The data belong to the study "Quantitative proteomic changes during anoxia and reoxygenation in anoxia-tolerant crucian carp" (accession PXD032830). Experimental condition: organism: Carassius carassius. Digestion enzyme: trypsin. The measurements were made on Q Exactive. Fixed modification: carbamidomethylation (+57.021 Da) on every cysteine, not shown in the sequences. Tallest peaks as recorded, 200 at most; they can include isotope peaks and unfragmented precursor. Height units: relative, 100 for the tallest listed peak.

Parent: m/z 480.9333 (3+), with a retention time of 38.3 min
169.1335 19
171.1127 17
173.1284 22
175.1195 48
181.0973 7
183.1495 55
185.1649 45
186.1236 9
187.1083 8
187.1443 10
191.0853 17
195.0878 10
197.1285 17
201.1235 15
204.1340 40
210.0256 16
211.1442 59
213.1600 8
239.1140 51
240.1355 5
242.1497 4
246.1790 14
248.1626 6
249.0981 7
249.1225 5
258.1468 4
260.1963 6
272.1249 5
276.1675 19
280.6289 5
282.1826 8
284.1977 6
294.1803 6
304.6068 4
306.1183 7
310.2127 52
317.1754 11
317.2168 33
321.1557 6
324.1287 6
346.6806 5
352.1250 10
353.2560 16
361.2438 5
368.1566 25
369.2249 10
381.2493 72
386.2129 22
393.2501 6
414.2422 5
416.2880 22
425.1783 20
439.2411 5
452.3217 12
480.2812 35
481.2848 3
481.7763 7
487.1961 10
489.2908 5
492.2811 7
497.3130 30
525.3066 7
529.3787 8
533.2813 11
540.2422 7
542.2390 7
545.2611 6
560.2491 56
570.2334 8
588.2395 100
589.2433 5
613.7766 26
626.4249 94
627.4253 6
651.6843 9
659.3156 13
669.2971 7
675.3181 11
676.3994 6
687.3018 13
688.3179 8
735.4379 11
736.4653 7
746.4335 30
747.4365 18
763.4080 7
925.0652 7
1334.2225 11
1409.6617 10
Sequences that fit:
#1 THEGYVQPLVAVK, secure
Modified residues: none | Formula: C66H105N17O19 | Theoretical neutral mass: 1439.7773 Da | Error: +0.6 ppm | Share of listed intensity explained: 42% | Backbone bonds with an ion: 10 of 12 | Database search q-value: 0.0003 | Neutral mass: 1439.778 Da
Peak annotations: 239.1140 b2, 246.1790 y2, 284.1977 LVA internal, 306.1183 HEG-H2O internal, 310.2127 PLV internal, 317.2168 y3, 324.1287 HEG internal, 368.1566 b3, 369.2249 y7-NH3 2+, 381.2493 PLVA internal, 416.2880 y4, 425.1783 b4, 487.1961 HEGY internal, 529.3787 y5, 560.2491 a5, 570.2334 b5-H2O, 588.2395 b5, 589.2433 b5 isotope, 626.4249 y6, 627.4253 y6 isotope, 659.3156 a6, 669.2971 b6-H2O, 687.3018 b6